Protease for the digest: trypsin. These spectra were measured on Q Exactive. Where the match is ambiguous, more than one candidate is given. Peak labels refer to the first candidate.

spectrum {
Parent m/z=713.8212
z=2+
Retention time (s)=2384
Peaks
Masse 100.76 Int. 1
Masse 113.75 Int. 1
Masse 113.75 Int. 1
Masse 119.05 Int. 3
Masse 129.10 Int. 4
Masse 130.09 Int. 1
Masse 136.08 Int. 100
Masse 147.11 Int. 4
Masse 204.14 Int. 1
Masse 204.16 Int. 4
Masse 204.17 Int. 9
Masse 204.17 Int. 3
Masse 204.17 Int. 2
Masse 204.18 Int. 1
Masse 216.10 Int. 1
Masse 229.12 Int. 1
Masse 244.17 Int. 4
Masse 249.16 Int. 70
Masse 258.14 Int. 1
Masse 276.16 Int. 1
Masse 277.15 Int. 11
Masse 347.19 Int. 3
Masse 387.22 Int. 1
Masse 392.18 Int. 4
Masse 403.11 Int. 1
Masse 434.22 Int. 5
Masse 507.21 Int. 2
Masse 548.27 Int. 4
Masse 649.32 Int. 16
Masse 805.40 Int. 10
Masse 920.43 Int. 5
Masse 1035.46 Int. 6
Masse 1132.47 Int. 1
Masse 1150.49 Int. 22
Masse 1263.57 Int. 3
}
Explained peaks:
147.11  y_1
276.16  y_2
347.19  y_3
434.22  y_4
548.27  y_5
649.32  y_6
805.40  y_8
920.43  y_9
1035.46  y_10
1150.49  y_11
1263.57  y_12
277.15  b_2
392.18  b_3
507.21  b_4
129.10  y_1-H2O
130.09  y_1-NH3
258.14  y_2-H2O
1132.47  y_11-H2O
249.16  a_2
216.10  TN internal
229.12  LD internal
403.11  DDDG internal
136.08  immonium Y
Rank 1: YLDDDGVTNSAEK (0.99)
Molecular formula: C59H91N15O26
Calculated mass: 1425.6260 Da
Explained intensity: 90%
Cleavages seen: 11 of 12
Precursor neutral mass: 1425.628 Da